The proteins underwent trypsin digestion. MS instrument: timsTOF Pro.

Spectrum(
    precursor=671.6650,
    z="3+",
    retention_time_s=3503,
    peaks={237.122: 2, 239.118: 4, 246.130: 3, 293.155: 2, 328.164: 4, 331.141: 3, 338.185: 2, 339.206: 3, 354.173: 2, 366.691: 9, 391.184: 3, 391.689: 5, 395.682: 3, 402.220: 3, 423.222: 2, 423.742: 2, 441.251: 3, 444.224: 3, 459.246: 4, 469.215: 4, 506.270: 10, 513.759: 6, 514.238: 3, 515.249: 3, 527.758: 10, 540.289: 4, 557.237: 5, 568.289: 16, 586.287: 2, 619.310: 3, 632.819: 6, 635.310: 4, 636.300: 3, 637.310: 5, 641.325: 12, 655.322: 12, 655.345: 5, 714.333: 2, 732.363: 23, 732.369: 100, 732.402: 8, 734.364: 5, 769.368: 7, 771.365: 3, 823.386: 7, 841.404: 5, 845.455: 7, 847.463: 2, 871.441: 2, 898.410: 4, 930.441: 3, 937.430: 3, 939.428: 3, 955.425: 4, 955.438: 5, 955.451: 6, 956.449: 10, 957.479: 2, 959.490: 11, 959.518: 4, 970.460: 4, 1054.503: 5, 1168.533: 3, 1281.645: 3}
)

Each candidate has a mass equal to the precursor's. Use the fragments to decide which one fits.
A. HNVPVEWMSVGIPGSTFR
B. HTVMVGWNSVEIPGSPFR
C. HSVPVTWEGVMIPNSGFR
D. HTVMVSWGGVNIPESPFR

The answer is D. b and y ions matched: 0 for A, 5 for B, 0 for C and 20 for D.

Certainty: confident, 99%
Matched peaks:
  239.118 b2
  328.164 b6²⁺
  331.141 int(SWG)
  338.185 b3
  366.691 y6²⁺
  402.220 y3-NH3
  423.222 y7²⁺
  469.215 b4
  506.270 y4
  527.758 b10²⁺
  568.289 b5
  632.819 b12-NH3²⁺
  635.310 y5
  637.310 b6-H2O
  641.325 b12²⁺
  655.322 b6
  732.369 y6
  823.386 b7-H2O
  841.404 b7
  845.455 y7
  898.410 b8
  937.430 b9-H2O
  955.451 b9
  959.490 y8
  1054.503 b10
  1281.645 b12